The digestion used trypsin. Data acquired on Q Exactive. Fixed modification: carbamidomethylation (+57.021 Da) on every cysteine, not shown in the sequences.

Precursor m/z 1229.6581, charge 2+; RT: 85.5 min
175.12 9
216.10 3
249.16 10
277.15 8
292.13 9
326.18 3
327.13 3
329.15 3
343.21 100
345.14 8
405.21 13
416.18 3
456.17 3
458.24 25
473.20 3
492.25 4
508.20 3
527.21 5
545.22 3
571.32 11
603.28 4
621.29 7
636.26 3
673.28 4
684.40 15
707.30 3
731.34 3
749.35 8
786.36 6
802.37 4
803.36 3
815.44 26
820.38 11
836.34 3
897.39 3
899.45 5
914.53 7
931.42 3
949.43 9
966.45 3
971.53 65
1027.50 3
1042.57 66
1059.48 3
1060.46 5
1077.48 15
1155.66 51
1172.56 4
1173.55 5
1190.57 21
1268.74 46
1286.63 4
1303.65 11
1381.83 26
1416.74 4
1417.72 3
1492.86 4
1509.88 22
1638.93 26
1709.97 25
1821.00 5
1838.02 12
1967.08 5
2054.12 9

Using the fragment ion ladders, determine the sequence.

The precursor at m/z 1229.6581 with charge 2+ has a neutral mass of 2457.302 Da.

y series | from C-terminus | start H2O + H+ (19.018):
y1 175.12: +156.10 = R
y3 343.21: +168.09 = a mass that would fit A + P
y4 458.24: +115.03 = D
y5 571.32: +113.08 = L/I
y6 684.40: +113.08 = L/I
y7 815.44: +131.04 = M
y 971.53: +156.09 = a mass that would fit R, or G + V
y 1042.57: +71.04 = A
y 1155.66: +113.09 = L/I
y 1268.74: +113.08 = L/I
y 1381.83: +113.09 = L/I
y 1509.88: +128.05 = Q
y 1638.93: +129.05 = E
y 1709.97: +71.04 = A
y 1838.02: +128.05 = Q
y 1967.08: +129.06 = E
Subtract the last y ion from the whole peptide (MH+): 491.23 = an unassigned stretch

b ladder as read from the N-terminus, with a proton (1.007) as the base:
b2 277.15: +276.14 = a mass that would fit L/I + Y
b3 405.21: +128.06 = Q
b4 492.25: +87.04 = S
b5 621.29: +129.04 = E
b6 749.35: +128.06 = Q
b7 820.38: +71.03 = A
b8 949.43: +129.05 = E
b9 1077.48: +128.05 = Q
b10 1190.57: +113.09 = L/I
b11 1303.65: +113.08 = L/I
b12 1416.74: +113.09 = L/I

Reading, N- to C-terminus: <gap 276.14>QSEQAEQLLLA<gap 156.09>MLLD<gap 168.09>R (unresolved stretches are given as masses). Leu and Ile weigh the same, so both are written L.

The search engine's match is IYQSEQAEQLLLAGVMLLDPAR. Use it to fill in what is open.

276.14 Da is IY, whose residues add up to 276.147.
156.09 Da is GV, whose residues add up to 156.090.
168.09 Da is PA, whose residues add up to 168.090.
Its calculated mass is 2457.294 Da, and the precursor gives 2457.302.

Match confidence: near certain, 99%
Peaks accounted for:
- y3, 343.21
- y10, 1042.57
- y9, 971.53
- y11, 1155.66
- y12, 1268.74
- y7, 815.44
- y13, 1381.83
- y15, 1638.93
- y4, 458.24
- y16, 1709.97
- y14, 1509.88
- b10, 1190.57
- b9, 1077.48
- y6, 684.40
- b3, 405.21
- y17, 1838.02
- b7, 820.38
- y5, 571.32
- b11, 1303.65
- a2, 249.16
- int(YQ), 292.13
- b8, 949.43
- y1, 175.12
- b6, 749.35
- int(QSE), 345.14
- b2, 277.15
- b5, 621.29
- y17-NH3, 1821.00
- b10-NH3, 1173.55
- y18, 1967.08
- b9-NH3, 1060.46
- b5-H2O, 603.28
- b7-H2O, 802.37
- b4, 492.25
- y14-NH3, 1492.86
- b12, 1416.74
- b11-NH3, 1286.63
- b10-H2O, 1172.56
- int(QSEQ), 473.20
- int(QSE-H2O), 327.13
- b7-NH3, 803.36
- int(QS), 216.10
- b8-H2O, 931.42
- b9-H2O, 1059.48
- int(SEQA), 416.18
- b12 iso1, 1417.72
- int(YQSE), 508.20
- y3-NH3, 326.18
- b6-H2O, 731.34
- int(EQA), 329.15